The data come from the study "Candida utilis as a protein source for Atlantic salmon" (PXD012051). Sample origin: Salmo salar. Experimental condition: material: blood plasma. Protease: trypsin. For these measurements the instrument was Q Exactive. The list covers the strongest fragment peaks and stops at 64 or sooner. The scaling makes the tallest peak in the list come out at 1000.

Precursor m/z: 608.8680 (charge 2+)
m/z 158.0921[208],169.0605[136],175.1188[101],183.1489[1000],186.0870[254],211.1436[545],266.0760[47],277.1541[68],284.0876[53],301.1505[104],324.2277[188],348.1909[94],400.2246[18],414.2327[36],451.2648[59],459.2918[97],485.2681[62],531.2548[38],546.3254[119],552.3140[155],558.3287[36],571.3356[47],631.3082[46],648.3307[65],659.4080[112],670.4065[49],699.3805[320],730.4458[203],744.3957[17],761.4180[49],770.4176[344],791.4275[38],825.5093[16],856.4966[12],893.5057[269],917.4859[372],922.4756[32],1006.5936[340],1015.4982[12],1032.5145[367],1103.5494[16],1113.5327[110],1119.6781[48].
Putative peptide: PILYALSNVVK
Assignment confidence: secure
Also possible: none close
Modified residues: none
Calculated monoisotopic mass: 1215.7227 Da
Error: -1.0 ppm
Backbone bonds with an ion: 7 of 10
Observed mass: 1215.721 Da
Order not shown by the fragments: N8-K11
Fragment assignments:
* 183.15 = a2
* 211.14 = b2
* 277.15 = internal LY
* 301.15 = internal SNV
* 324.23 = b3
* 348.19 = internal LYA
* 414.23 = internal LSNV
* 459.29 = y4
* 546.33 = y5
* 558.33 = b5
* 659.41 = y6
* 730.45 = y7
* 893.51 = y8
* 1006.59 = y9
* 1119.68 = y10